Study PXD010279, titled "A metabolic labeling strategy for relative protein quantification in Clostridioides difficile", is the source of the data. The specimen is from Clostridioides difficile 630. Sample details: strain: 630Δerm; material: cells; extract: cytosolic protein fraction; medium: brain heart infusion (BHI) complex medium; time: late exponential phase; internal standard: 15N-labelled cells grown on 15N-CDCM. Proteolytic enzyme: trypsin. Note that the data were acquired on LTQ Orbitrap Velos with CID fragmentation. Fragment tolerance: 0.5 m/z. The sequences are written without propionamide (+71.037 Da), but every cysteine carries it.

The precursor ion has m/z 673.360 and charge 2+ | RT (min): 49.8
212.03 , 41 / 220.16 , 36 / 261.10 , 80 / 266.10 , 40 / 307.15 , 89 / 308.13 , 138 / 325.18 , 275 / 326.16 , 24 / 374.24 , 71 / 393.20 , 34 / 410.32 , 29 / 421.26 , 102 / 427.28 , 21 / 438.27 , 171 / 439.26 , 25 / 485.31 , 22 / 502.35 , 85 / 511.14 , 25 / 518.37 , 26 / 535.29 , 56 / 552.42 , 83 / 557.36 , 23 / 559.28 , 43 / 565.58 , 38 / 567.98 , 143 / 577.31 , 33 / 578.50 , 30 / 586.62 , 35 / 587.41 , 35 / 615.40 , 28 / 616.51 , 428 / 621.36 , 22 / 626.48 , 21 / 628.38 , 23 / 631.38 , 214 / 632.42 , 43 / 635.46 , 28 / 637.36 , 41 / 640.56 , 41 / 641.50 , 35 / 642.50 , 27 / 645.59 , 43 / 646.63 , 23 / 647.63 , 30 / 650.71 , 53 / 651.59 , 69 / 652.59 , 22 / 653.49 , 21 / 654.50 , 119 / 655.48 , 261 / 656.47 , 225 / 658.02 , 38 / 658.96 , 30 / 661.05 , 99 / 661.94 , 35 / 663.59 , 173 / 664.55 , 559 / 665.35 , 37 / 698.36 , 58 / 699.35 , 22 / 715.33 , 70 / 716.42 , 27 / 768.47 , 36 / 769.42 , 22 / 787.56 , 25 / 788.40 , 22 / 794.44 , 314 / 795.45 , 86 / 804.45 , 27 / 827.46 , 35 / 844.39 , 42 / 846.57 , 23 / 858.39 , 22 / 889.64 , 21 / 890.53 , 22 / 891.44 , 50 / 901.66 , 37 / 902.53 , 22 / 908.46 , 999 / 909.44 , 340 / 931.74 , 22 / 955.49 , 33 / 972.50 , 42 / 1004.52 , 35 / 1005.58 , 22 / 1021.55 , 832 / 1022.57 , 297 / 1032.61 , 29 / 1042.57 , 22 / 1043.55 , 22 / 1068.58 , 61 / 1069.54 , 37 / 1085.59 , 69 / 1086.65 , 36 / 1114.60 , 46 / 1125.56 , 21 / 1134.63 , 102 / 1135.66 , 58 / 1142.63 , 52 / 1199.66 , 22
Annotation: b_2 (212.03) | y_3 (261.10) | b_3-H2O (307.15) | b_3-NH3 (308.13) | b_3 (325.18) | y_4 (374.24) | a_4 (410.32) | b_4-NH3 (421.26) | b_4 (438.27) | b_4 iso1 (439.26) | y_5-NH3 (485.31) | y_5 (502.35) | b_5-NH3 (535.29) | b_5 (552.42) | y_10(2+) (567.98) | y_11(2+) (616.51) | y_6 (631.38) | y_6 iso1 (632.42) | precursor-H2O(2+) (664.55) | b_6-NH3 (698.36) | b_6-NH3 iso1 (699.35) | b_6 (715.33) | b_6 iso1 (716.42) | y_7 (794.44) | y_7 iso1 (795.45) | b_7-NH3 (827.46) | b_7 (844.39) | y_8-H2O (890.53) | y_8-NH3 (891.44) | y_8 (908.46) | y_8 iso1 (909.44) | b_8-NH3 (955.49) | b_8 (972.50) | y_9-NH3 (1004.52) | y_9-NH3 iso1 (1005.58) | y_9 (1021.55) | y_9 iso1 (1022.57) | b_9-NH3 (1068.58) | b_9-NH3 iso1 (1069.54) | b_9 (1085.59) | b_9 iso1 (1086.65) | a_10 (1114.60) | b_10-NH3 (1125.56) | y_10 (1134.63) | y_10 iso1 (1135.66) | b_10 (1142.63) | b_11 (1199.66)
Candidates, best first:
* NPILNYEQLGGK (confidence 99%)
Mods: none
Chemical formula: C60H96N16O19
Theoretical neutral mass: 1344.7038 Da
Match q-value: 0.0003
Protein: Bifunctional purine biosynthesis protein PurH (purH, Q18CW0)
Precursor neutral mass: 1344.705 Da
Order taken from the database: none